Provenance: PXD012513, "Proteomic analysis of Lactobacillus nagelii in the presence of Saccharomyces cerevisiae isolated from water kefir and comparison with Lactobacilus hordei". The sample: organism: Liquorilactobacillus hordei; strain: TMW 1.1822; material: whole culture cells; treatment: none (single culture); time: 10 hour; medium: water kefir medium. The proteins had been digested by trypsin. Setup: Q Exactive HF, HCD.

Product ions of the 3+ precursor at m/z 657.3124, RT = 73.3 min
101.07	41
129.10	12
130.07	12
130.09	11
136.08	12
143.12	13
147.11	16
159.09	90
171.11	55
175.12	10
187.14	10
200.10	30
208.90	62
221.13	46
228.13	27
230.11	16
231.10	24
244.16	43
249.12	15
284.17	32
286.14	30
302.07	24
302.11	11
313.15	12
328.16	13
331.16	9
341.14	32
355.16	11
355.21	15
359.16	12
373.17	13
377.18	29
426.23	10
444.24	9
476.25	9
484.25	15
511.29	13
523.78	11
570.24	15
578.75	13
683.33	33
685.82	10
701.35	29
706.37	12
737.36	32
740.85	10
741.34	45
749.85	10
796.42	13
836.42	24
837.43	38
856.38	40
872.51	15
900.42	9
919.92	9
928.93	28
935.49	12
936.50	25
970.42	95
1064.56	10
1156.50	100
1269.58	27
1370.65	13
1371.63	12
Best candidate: IGDSVQTLWNDEQEAHK 99%
Chemical formula: C84H128N24O31 | Precursor error: -1.2 ppm | Matched intensity: 59% | Cleavages seen: 15 of 16 | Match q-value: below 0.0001 | Protein: Septation ring formation regulator EzrA (ezrA, A0A3Q8C978) | Observed mass: 1968.915 Da | Stretches of unproven order: E12-Q13
Assigned peaks:
Q immonium 101.07
y1-H2O 129.10
y1-NH3 130.09
a2 143.12
y1 147.11
W immonium 159.09
b2 171.11
internal VQ 228.13
internal QT 230.11
y2 284.17
b3 286.14
b4-H2O 355.16
y3 355.21
internal GDSV 359.16
b4 373.17
y4 484.25
y9-NH3++ 570.24
y9++ 578.75
b7-H2O 683.33
y11++ 685.82
b7 701.35
y12-H2O++ 740.85
y6 741.34
y12++ 749.85
b8-H2O 796.42
y7 856.38
y15++ 900.42
y16-H2O++ 919.92
y16++ 928.93
y8 970.42
y9 1156.50
y10 1269.58
y11 1370.65